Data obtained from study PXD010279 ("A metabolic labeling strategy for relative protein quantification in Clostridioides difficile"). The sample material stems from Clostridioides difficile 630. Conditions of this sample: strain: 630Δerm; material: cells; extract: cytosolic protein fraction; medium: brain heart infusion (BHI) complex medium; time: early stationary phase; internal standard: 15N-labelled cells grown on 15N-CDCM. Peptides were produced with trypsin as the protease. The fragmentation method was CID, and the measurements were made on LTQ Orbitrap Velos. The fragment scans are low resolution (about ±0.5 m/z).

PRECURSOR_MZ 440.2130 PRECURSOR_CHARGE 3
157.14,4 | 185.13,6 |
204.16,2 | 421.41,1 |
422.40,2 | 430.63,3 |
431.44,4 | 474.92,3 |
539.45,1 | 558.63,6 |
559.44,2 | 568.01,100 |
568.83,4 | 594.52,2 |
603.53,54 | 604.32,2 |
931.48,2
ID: IAGENREETN(+0.98)GK
How sure: 75%
Alternative assignments: IAGEN(+0.98)REETNGK 10%
From protein: Cell surface protein cwp19 (cwp19, Q183K2)
Taxon: Clostridioides difficile
Precursor neutral mass: 1317.617 Da
Annotated peaks (top candidate): y10^2 (568.01); y11^2 (603.53); b2 (185.13); a2 (157.14); y8^2 (474.92); y2 (204.16)